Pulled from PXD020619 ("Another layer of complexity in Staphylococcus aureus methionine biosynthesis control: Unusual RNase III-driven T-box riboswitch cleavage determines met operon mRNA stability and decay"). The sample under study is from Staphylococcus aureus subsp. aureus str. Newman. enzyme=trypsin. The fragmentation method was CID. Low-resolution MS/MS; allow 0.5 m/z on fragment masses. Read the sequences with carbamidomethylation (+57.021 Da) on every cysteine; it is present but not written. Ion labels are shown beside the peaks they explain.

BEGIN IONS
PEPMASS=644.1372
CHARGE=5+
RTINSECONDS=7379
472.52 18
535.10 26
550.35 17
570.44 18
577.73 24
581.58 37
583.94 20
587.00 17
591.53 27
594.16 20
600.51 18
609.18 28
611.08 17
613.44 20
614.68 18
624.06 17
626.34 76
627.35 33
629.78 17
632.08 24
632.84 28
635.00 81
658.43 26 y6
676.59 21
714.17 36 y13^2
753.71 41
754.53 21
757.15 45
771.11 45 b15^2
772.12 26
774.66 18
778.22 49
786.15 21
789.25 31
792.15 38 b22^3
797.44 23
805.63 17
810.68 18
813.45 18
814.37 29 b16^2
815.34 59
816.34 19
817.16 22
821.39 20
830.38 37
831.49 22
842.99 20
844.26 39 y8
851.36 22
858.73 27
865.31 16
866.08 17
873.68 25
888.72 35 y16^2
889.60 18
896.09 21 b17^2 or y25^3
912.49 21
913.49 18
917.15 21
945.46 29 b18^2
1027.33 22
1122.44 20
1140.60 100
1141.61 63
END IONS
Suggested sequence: GIFLTHGHEHAIGAVSYVLEQLDAPVYGSK(+8.01)
Match probability: 0.80
Other candidates: nothing close
Observed mass: 3215.650 Da